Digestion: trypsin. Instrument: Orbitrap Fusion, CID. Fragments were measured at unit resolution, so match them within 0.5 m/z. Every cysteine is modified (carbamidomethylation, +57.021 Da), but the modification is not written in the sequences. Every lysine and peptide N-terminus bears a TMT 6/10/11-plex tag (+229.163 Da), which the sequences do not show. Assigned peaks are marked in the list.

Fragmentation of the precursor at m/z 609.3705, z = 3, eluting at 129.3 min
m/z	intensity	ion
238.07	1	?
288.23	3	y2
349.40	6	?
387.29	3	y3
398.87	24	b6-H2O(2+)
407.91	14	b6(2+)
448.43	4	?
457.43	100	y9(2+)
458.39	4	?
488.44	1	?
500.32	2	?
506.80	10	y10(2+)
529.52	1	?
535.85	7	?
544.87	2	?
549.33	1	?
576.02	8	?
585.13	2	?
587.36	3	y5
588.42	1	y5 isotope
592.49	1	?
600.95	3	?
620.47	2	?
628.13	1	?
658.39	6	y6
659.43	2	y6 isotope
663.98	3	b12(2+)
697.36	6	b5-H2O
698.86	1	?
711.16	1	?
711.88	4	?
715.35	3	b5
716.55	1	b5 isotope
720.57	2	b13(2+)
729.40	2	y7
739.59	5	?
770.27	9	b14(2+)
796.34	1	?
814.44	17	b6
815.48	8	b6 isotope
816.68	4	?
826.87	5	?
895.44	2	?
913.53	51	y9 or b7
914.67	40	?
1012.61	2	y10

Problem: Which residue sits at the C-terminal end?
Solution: Arginine [R].

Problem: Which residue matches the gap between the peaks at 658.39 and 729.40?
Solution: It works out to 71.01, which fits alanine (A) (residue mass 71.04).

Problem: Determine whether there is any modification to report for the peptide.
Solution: Nope.

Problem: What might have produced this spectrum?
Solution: VAEVSVVPSAASLVIR, probability 0.99

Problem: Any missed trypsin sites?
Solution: None.